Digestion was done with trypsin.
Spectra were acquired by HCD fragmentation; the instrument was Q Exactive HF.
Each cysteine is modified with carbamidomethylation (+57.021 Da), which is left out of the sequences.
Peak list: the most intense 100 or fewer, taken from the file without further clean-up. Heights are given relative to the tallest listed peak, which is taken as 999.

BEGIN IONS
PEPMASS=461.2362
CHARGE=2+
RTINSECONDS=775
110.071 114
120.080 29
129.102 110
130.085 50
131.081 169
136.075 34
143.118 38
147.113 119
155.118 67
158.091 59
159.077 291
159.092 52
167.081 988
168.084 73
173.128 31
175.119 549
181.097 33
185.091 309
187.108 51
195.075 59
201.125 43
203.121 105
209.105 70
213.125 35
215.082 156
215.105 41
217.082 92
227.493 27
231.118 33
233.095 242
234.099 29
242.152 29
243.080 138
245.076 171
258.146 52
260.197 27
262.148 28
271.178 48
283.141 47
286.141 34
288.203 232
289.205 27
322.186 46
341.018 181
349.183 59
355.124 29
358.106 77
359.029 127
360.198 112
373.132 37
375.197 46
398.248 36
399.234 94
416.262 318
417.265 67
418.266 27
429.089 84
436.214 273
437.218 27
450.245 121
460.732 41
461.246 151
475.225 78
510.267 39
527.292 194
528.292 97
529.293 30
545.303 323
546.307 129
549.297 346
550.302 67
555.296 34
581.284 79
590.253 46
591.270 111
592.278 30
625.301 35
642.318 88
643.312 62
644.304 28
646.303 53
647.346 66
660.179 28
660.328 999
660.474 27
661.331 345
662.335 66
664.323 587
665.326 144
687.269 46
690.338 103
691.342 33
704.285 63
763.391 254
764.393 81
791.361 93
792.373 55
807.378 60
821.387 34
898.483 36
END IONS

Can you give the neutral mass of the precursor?
Computed: 920.458 Da. Method: (m/z − 1.00728) × 2.

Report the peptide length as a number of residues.
It has 9 residues.

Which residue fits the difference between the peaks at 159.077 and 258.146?
For a gap of 99.069, the match is valine (V), with residue mass 99.068.

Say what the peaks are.
y1 at 175.119, y2 at 262.148, y3 at 349.183, y4 at 436.214, y5 at 549.297, y6 at 664.323, y7 at 763.391, b2 at 159.077, b3 at 258.146, b7 at 660.328, y1-17 at 158.091, y6-18 at 646.303, b7-18 at 642.318, a2 at 131.081, int. AVD at 286.141, y4 isotope at 437.218, y5 isotope at 550.302, b7 isotope at 661.331, b7 2nd isotope at 662.335, y6 isotope at 665.326, y7 isotope at 764.393

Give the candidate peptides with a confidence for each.
- SAVDLSSSR, almost certain

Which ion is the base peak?
The ion at m/z 660.328 is b7, corresponding to the first 7 residues (SAVDLSS), charge 1+.

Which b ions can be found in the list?
b2, b3 and b7.

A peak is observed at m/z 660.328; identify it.
The peak at m/z 660.328 is assigned to b7, which represents the first 7 residues (SAVDLSS), charge 1+.